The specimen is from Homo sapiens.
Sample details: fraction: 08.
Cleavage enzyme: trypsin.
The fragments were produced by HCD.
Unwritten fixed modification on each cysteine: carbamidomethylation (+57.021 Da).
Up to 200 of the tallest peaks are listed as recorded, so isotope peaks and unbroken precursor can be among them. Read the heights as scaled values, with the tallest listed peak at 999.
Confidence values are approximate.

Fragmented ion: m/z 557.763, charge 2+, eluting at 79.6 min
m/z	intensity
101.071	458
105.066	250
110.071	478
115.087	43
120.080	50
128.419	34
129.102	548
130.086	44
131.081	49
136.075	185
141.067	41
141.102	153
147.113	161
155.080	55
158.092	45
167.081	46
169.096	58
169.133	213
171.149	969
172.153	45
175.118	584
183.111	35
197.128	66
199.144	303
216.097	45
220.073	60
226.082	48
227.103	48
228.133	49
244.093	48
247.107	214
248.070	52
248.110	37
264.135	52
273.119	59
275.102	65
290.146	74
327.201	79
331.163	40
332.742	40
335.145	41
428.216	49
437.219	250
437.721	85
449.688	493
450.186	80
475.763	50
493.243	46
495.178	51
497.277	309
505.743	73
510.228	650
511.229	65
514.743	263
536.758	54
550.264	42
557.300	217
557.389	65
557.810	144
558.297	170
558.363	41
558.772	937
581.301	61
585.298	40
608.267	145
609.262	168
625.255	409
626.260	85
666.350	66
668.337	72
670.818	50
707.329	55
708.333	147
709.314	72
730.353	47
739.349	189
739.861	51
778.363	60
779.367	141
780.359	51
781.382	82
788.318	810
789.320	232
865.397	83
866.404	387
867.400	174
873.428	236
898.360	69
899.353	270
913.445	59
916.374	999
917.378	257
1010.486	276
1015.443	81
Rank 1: VVQYDGYDR
Posterior probability: 99%
Modifications: none
Calculated monoisotopic mass: 1113.5091 Da
Matched intensity: 47%
Source protein: D-glucuronyl C5-epimerase (GLCE, O94923)
Position in protein: 143-151
Protein's organism: Homo sapiens
Residues whose order the peaks leave open: G6-Y7
Fragment annotation: y1+ at 175.118 | y2+ at 290.146 | y4+ at 510.228 | y5+ at 625.255 | y6+ at 788.318 | y7+ at 916.374 | y8+ at 1015.443 | b2+ at 199.144 | b3+ at 327.201 | y1-NH3+ at 158.092 | y2-NH3+ at 273.119 | y4-NH3++ at 247.107 | y7-H2O+ at 898.360 | y7-NH3+ at 899.353 | y7-H2O++ at 449.688 | a2+ at 171.149 | int(VQ) at 228.133 | Q immonium at 101.071 | Y immonium at 136.075 | a2+ isotope at 172.153 | y7-H2O++ isotope at 450.186 | y4+ isotope at 511.229 | y5+ isotope at 626.260 | y6+ isotope at 789.320 | y7+ isotope at 917.378